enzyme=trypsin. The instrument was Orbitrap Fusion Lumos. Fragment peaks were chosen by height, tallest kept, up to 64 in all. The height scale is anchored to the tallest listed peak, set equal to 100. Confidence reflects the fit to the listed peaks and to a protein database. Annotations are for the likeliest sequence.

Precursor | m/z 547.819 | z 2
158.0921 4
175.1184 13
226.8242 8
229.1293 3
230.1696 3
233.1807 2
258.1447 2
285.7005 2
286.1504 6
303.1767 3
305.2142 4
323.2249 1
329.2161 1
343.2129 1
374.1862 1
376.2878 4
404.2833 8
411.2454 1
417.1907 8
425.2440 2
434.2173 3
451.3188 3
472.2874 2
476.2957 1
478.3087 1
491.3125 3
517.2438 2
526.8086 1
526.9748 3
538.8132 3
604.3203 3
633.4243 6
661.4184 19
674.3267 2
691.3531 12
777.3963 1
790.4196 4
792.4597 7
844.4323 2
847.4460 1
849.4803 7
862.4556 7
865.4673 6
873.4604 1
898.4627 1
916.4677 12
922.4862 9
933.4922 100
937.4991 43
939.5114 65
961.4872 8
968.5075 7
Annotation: 175.1184 y_1 | 303.1767 y_3 | 434.2173 y_4 | 604.3203 y_6 | 691.3531 y_7 | 404.2833 b_1 | 491.3125 b_2 | 661.4184 b_4 | 792.4597 b_5 | 849.4803 b_6 | 158.0921 y_1-NH3 | 229.1293 y_2-NH3 | 286.1504 y_3-NH3 | 417.1907 y_4-NH3 | 674.3267 y_7-NH3 | 376.2878 a_1 | 633.4243 a_4 | 538.8132 parent-H2O++ | 258.1447 int SGI | 305.2142 intact tag
Peptide call: [+304.2071]-VSGIMGAR [99%]
Modifications: a TMTpro tag on the N-terminus; Calculated monoisotopic mass: 1093.6239 Da; Intensity explained: 28%; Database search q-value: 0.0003; Residues whose order the peaks leave open: G3-I4